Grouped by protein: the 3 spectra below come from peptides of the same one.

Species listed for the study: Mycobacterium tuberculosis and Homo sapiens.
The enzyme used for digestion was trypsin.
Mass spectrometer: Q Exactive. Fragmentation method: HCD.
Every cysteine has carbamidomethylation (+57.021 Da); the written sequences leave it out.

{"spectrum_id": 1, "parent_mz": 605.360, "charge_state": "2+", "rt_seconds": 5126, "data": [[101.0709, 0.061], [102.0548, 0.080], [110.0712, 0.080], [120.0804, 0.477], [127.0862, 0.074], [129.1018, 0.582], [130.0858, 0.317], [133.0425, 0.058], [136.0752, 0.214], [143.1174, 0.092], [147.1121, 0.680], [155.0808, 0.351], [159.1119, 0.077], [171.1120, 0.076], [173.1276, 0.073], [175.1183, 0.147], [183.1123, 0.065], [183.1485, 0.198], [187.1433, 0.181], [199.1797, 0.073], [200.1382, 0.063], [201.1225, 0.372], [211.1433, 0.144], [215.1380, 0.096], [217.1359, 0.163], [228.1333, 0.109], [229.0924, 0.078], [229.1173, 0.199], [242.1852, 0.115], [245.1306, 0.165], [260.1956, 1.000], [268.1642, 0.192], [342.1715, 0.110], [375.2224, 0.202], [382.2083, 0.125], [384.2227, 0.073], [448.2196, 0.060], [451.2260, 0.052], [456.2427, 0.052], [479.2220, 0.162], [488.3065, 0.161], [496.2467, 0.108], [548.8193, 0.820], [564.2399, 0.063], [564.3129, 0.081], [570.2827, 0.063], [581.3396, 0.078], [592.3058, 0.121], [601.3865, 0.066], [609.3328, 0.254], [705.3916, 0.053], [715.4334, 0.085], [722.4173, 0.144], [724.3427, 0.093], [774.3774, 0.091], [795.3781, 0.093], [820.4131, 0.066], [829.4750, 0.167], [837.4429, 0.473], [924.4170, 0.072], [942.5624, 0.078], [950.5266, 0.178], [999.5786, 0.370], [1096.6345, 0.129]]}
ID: IPGLNNIIDIK
Match probability: 99%
Alternative assignments: none found
Labelled peaks: 127.0862 = int(PG-CO), 129.1018 = y1-H2O+, 130.0858 = y1-NH3+, 143.1174 = int(GL-CO), 147.1121 = y1+, 155.0808 = int(PG), 171.1120 = int(GL), 183.1485 = a2+, 200.1382 = int(LN-CO), 201.1225 = int(ID-CO), 211.1433 = b2+, 228.1333 = int(LN), 229.0924 = int(NN), 229.1173 = int(ID), 242.1852 = y2-H2O+, 260.1956 = y2+, 268.1642 = b3+, 375.2224 = y3+, 382.2083 = int(PGLN), 456.2427 = int(NIID), 488.3065 = y4+, 496.2467 = int(PGLNN), 548.8193 = y10++, 581.3396 = a6+, 592.3058 = b6-NH3+, 601.3865 = y5+, 609.3328 = b6+, 705.3916 = b7-NH3+, 715.4334 = y6+, 722.4173 = b7+, 829.4750 = y7+, 942.5624 = y8+, 950.5266 = b9+, 999.5786 = y9+, 1096.6345 = y10+

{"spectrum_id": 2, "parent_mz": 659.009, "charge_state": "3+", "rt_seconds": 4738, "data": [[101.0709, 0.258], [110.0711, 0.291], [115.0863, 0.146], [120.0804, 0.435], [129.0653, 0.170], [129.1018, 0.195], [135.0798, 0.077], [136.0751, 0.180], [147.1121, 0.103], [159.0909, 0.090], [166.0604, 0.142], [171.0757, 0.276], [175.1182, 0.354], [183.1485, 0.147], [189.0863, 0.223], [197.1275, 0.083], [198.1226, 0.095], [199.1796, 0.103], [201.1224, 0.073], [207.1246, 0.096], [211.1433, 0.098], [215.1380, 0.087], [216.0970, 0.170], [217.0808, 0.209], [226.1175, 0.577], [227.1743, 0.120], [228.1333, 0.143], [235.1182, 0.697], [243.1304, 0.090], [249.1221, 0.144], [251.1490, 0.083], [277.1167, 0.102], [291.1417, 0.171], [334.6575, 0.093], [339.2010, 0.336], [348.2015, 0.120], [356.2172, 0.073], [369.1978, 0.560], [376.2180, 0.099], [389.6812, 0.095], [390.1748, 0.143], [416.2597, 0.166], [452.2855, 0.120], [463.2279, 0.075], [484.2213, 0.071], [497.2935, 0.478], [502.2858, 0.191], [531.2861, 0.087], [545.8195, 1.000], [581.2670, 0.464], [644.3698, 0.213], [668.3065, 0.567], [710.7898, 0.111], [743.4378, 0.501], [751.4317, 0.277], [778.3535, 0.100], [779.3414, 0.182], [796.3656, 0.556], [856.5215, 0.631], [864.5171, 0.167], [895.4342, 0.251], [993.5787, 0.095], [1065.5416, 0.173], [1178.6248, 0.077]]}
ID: TDPQLLELGLVQSPDGHR
Match probability: 99%
Alternative assignments: none found
Labelled peaks: 101.0709 = imm Q, 110.0711 = imm H, 175.1182 = y1+, 189.0863 = a2+, 217.0808 = b2+, 291.1417 = y5++, 334.6575 = y6++, 339.2010 = int(PQL), 356.2172 = int(LLE), 369.1978 = y3+, 389.6812 = y7-H2O++, 390.1748 = y7-NH3++, 452.2855 = int(PQLL), 484.2213 = y4+, 668.3065 = y6+, 778.3535 = y7-H2O+, 779.3414 = y7-NH3+, 796.3656 = y7+, 895.4342 = y8+, 1065.5416 = y10+, 1178.6248 = y11+

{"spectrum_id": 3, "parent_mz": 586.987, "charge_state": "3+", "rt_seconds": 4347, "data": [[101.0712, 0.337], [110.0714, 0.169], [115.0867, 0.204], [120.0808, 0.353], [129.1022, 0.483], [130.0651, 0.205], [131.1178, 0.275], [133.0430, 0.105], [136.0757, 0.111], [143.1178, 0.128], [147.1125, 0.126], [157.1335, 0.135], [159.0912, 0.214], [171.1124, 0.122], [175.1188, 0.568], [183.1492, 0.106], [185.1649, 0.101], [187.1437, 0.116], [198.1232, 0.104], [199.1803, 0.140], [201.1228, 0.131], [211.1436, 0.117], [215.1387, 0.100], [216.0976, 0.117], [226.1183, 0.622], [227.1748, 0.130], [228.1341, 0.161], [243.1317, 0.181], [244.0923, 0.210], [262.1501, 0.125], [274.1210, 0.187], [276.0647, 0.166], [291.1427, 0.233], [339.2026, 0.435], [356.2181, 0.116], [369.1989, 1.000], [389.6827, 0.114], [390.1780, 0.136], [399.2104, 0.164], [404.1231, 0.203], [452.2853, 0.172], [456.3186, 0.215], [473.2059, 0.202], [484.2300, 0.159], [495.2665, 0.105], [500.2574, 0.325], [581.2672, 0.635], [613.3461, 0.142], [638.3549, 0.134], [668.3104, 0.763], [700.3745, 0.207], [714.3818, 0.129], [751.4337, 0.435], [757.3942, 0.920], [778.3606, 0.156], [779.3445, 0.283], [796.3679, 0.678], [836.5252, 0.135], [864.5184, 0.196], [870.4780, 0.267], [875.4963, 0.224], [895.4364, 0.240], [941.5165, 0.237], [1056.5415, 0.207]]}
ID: PQLLELGLVQSPDGHR
Match probability: 99%
Alternative assignments: none found
Labelled peaks: 101.0712 = imm Q, 110.0714 = imm H, 143.1178 = int(LG-CO), 171.1124 = int(LG), 175.1188 = y1+, 198.1232 = a2+, 199.1803 = int(LL-CO), 215.1387 = int(LE-CO), 216.0976 = int(QS), 226.1183 = b2+, 227.1748 = int(LL), 228.1341 = int(VQ), 243.1317 = int(LE), 291.1427 = y5++, 339.2026 = b3+, 356.2181 = int(LLE), 369.1989 = y3+, 389.6827 = y7-H2O++, 390.1780 = y7-NH3++, 452.2853 = b4+, 484.2300 = y4+, 668.3104 = y6+, 751.4337 = b7+, 778.3606 = y7-H2O+, 779.3445 = y7-NH3+, 796.3679 = y7+, 836.5252 = a8+, 864.5184 = b8+, 895.4364 = y8+

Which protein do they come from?
BPI fold-containing family A member 1 (BPIFA1, Q9NP55, Homo sapiens).

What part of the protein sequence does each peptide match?
IPGLNNIIDIK (99-109), TDPQLLELGLVQSPDGHR (111-128), PQLLELGLVQSPDGHR (113-128).

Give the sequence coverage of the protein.
Sequence coverage is 11% (29 of 256 residues).